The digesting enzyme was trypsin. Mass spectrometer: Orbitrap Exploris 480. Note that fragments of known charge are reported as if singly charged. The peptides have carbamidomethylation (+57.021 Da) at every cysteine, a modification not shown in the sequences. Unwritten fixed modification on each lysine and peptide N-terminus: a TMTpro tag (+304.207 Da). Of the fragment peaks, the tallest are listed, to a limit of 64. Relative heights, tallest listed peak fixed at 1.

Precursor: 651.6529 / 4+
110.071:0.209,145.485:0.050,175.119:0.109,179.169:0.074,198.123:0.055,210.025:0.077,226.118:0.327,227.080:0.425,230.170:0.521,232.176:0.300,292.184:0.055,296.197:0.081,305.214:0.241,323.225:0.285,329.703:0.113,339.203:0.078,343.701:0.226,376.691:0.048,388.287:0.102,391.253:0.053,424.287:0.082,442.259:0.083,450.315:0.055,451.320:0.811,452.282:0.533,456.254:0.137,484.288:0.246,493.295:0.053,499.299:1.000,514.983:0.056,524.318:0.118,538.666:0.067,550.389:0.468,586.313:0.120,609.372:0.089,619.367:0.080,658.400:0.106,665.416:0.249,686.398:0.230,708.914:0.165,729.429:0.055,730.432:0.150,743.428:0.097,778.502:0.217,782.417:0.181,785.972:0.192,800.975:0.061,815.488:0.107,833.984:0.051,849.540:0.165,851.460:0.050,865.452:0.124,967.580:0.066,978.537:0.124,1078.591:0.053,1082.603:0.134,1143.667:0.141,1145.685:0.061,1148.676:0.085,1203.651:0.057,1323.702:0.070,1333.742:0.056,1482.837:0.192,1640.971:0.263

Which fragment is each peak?
y_1 +K = 451.320 | y_2 +V = 550.389 | y_3 +D = 665.416 | y_4 +L = 778.502 | y_5 +A = 849.540 | b_3 +KDD = 967.580 | b_3++ = 484.288 | b_6++ +KGN = 785.972 | b_6+++ = 524.318 | b_9+++ +AIA = 609.372 | tag ion = 305.214

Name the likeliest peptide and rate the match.
1. KDDKGNAIALDVK [0.99]

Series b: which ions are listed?
b3, b6 and b9.

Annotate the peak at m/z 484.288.
Identity of m/z 484.288: b_3++ - the first 3 residues (KDD), charge 2+.

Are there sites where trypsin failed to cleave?
Missed after K1 and K4; count 2.